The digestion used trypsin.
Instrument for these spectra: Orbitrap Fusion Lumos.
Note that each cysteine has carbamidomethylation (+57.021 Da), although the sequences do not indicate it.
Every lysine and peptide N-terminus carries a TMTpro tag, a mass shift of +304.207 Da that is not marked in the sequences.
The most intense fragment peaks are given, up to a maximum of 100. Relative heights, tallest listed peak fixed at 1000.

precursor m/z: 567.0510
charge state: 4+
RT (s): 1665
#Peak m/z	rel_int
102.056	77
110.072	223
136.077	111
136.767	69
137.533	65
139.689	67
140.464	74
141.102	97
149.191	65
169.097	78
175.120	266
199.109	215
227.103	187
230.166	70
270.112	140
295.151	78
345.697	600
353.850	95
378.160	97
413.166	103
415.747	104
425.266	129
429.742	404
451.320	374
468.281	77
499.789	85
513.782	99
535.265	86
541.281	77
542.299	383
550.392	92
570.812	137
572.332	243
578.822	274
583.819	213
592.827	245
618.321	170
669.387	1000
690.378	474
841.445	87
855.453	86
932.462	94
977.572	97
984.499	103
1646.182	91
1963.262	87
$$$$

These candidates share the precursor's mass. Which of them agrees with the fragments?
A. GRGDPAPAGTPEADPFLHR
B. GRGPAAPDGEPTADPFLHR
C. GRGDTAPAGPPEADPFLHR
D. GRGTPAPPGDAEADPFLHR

Best fit: A

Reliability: 0.99
Ions assigned:
- y1, 175.120
- y3, 425.266
- y4, 572.332
- y5, 669.387
- y7, 855.453
- y8, 984.499
- y9^2, 541.281
- b4, 690.378
- b4^2, 345.697
- b6^2, 429.742
- b8^2, 513.782
- b9^2, 542.299
- b10^2, 592.827
- y2-NH3, 295.151
- b6-NH3, 841.445
- b10-H2O^2, 583.819
- int. PA-CO, 141.102
- int. PA, 169.097
- int. TP, 199.109
- int. PE, 227.103
- int. GDP, 270.112
- int. PEAD, 413.166
- imm(E), 102.056
- imm(H), 110.072